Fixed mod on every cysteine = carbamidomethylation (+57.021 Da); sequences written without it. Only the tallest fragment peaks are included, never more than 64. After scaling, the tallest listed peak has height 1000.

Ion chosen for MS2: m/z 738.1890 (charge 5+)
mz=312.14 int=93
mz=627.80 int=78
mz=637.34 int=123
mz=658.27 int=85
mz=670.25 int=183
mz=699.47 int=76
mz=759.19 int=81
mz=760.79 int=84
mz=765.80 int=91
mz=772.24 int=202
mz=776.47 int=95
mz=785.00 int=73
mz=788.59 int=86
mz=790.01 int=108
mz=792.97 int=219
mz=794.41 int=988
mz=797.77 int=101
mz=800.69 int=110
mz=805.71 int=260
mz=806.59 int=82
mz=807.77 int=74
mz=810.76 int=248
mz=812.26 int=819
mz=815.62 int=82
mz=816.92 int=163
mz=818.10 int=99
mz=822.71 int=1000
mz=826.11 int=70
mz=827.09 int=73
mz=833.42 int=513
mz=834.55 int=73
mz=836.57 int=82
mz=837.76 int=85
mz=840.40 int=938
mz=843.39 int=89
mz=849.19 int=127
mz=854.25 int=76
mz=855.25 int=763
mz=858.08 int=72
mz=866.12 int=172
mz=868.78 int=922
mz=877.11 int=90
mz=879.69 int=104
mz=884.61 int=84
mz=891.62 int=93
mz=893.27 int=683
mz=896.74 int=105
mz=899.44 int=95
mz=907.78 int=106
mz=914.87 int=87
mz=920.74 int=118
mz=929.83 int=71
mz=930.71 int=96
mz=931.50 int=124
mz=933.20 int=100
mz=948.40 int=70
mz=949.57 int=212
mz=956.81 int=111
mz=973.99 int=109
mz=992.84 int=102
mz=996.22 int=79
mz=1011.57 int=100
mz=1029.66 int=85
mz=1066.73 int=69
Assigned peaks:
| m/z | ion |
|---|---|
| 788.59 | y7 |
| 812.26 | y22(3+) |
| 855.25 | y23(3+) +E |
| 893.27 | y24(3+) +I |
| 930.71 | y25(3+) +L |
| 1011.57 | b10 |
| 699.47 | b20(3+) |
| 312.14 | b3-H2O |
Hits:
1. DTLAIAQKGLIEGGETHLFTPMFLMIAKKPETDA | 0.90
Modifications: none | Calculated monoisotopic mass: 3685.9099 Da | Bond coverage: 6 of 33 | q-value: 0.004 | Organism: Schizosaccharomyces pombe | Measured neutral mass: 3685.909 Da

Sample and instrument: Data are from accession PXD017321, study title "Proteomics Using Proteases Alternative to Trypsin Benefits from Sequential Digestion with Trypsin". In terms of species, the sample is from Schizosaccharomyces pombe OY26. Sample details: strain: oy26; material: whole cell lysate; extract: in-gel digest with AspN. Digestion of the proteins employed Asp-N. Peptides were fragmented with CID and the spectra were recorded on LTQ Orbitrap Elite. MS2 resolution: low (0.5 m/z tolerance).